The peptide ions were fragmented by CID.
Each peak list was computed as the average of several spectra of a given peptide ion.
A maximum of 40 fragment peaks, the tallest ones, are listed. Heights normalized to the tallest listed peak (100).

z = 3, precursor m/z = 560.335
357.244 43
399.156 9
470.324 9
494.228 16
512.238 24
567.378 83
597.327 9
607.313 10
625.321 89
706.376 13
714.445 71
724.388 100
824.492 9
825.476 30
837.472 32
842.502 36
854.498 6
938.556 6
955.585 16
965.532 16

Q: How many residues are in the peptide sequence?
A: Number of residues: 15.

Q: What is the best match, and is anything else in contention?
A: {"SSHSLLVLQFPLPLK": 0.99}

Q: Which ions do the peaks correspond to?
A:
y3: 357.244
b4: 399.156
y4: 470.324
b5-H2O: 494.228
b5: 512.238
y5: 567.378
a6: 597.327
b6-H2O: 607.313
b6: 625.321
b7-H2O: 706.376
y6: 714.445
b7: 724.388
y7-NH3: 825.476
b8: 837.472
y7: 842.502
y8-NH3: 938.556
y8: 955.585
b9: 965.532

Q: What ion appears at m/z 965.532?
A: That's b9 at m/z 965.532, in other words the first 9 residues (SSHSLLVLQ), charge 1+.

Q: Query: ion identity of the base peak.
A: The annotation at m/z 724.388 is b7, which stands for the first 7 residues (SSHSLLV), charge 1+.